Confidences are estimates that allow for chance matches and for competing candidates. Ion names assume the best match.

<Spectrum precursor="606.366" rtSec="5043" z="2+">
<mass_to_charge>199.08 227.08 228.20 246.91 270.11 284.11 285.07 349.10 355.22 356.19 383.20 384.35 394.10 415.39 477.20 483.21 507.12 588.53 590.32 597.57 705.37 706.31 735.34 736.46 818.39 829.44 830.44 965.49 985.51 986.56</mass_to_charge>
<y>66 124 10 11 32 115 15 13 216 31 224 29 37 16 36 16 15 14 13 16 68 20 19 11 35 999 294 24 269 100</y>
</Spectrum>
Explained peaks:
y7+	829.44
y9+ +GV	985.51
b2+ +IL	227.08
b3+ +G	284.11
b4+ +V	383.20
a2+	199.08
a4+	355.22
b4+ iso1	384.35
y7+ iso1	830.44
y9+ iso1	986.56
Peptide: ILGVPEEIITK, probability 0.90
PTMs: none; Formula: C56H98N12O17; Calculated monoisotopic mass: 1210.7173 Da; Matched intensity: 84%; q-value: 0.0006; Species: Thermaerobacillus caldiproteolyticus; Order not shown by the fragments: P5-K11

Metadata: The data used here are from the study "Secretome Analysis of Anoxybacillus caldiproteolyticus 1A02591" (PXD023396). Source organism: Thermaerobacillus caldiproteolyticus. Secreted proteases of a thermophilic deep-sea hydrothermal vent bacterium were surveyed to understand its role in organic nitrogen degradation. The strain was grown in casein medium and the culture supernatant proteome was analysed in a single run. Culture supernatant after 12 h at 55°C in casein medium; proteins precipitated with TCA/acetone, denatured in guanidine-HCl, reduced, alkylated, trypsin digested, ZipTip C18 desalted; LC-MS/MS on LTQ Orbitrap Elite. The sample: strain: 1A02591; material: culture supernatant (secretome); medium: casein medium (0.3% casein, 0.2% yeast extract, artificial seawater, pH 7.5); time: 12 h growth at 55°C; extract: TCA/acetone precipitated proteins, trypsin digest; genome: JAEILW000000000. Proteins were cut into peptides with trypsin. Precursors were fragmented using CID; instrument: LTQ Orbitrap Elite. Low-resolution MS/MS; allow 0.5 m/z on fragment masses.